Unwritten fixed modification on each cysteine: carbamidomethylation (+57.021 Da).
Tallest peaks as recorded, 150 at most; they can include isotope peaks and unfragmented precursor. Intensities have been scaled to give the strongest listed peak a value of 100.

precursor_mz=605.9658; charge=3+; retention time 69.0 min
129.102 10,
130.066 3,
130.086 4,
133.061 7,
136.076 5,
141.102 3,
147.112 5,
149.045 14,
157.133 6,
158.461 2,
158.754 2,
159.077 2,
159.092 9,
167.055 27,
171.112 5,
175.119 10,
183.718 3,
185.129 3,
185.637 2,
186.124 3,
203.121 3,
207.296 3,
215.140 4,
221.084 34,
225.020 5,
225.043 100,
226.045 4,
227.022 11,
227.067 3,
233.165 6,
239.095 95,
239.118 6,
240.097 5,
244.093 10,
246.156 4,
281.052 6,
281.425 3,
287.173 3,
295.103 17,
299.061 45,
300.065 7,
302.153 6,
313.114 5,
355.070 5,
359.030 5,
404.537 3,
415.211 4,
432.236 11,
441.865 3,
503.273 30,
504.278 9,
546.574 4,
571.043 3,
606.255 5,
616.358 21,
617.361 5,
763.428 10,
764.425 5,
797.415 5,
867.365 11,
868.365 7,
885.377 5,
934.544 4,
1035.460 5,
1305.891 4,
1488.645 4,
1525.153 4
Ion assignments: 175.12 y1 +R; 246.16 y2 +A; 432.24 y3 +W; 503.27 y4 +A; 616.36 y5 +L; 763.43 y6 +F; 885.38 b8; 415.21 y3-NH3; 867.37 b8-H2O; 1035.46 b10-H2O; 215.14 a2; 159.09 W immonium; 504.28 y4 13C; 617.36 y5 13C; 764.43 y6 13C; 868.37 b8-H2O 13C
Match: ELDEHFGGPAFLAWAR - 90%
Mods: none; Chemical formula: C85H118N22O23; Monoisotopic mass: 1814.8740 Da; Matched intensity: 22%; Backbone bonds with an ion: 7 of 15; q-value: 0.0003; Organism: Elysia crispata; Precursor neutral mass: 1814.876 Da; Order not fixed by the main ion series: E1-G8, P9-A10

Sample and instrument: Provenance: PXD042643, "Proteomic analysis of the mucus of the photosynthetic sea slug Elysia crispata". Material from Elysia crispata was analysed. Mucus extracted in Tris/urea/SDS buffer, reduced, alkylated, acetone-precipitated; SDS-PAGE, in-gel trypsin digestion; nanoLC (EASY-Spray C18, 120 min gradient) on Q Exactive Orbitrap MS/MS. Sample details: material: mucus; time: adult. The peptides result from digestion with trypsin. Fragmentation: HCD; instrument: Q Exactive.